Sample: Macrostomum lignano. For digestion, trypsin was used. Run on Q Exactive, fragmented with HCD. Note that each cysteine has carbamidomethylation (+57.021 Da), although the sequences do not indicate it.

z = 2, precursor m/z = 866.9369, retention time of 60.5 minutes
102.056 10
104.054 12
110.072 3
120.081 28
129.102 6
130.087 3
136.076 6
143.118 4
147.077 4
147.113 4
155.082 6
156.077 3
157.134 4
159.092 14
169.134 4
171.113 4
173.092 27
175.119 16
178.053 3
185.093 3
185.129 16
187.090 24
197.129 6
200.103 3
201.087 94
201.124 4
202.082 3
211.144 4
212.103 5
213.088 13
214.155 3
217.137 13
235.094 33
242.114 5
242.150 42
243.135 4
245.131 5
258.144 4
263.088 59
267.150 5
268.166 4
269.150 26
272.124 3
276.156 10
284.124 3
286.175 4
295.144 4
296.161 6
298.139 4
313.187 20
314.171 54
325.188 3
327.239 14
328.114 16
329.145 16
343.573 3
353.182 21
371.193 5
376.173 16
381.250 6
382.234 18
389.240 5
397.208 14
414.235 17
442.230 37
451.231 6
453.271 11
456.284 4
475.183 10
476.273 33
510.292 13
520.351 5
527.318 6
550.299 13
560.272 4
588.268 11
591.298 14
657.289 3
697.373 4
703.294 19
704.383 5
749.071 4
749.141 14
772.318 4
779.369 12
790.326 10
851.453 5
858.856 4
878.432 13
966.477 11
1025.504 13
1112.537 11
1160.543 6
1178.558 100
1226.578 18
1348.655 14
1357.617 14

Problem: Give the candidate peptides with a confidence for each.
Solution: AELAGLPDDFLDSLEK
Posterior probability: 99%
Next best: -

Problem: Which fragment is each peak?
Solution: {"102.056": "imm(E)", "120.081": "imm(F)", "129.102": "y1-H2O", "130.087": "y1-NH3", "147.113": "y1", "173.092": "a2", "201.087": "b2", "242.150": "int LAG", "258.144": "y2-H2O", "268.166": "int GLP", "276.156": "y2", "286.175": "a3", "296.161": "b3-H2O", "314.171": "b3", "328.114": "int PDD", "371.193": "int ELAG", "389.240": "y3", "414.235": "a5", "442.230": "b5", "475.183": "int PDDF", "476.273": "y4", "588.268": "int PDDFL", "591.298": "y5", "703.294": "int PDDFLD", "704.383": "y6", "851.453": "y7", "966.477": "y8", "1160.543": "y10-H2O", "1178.558": "y10", "1348.655": "y12"}
Further peaks fit a co-eluting peptide: MMIMNSFVNDVFER (2+, m/z 866.90): y1 175.119, b2 263.088, b3 376.173, y3 451.231, y4 550.299, y6 779.369, y7 878.432, y8 1025.504, y9 1112.537, y10 1226.578, y11 1357.617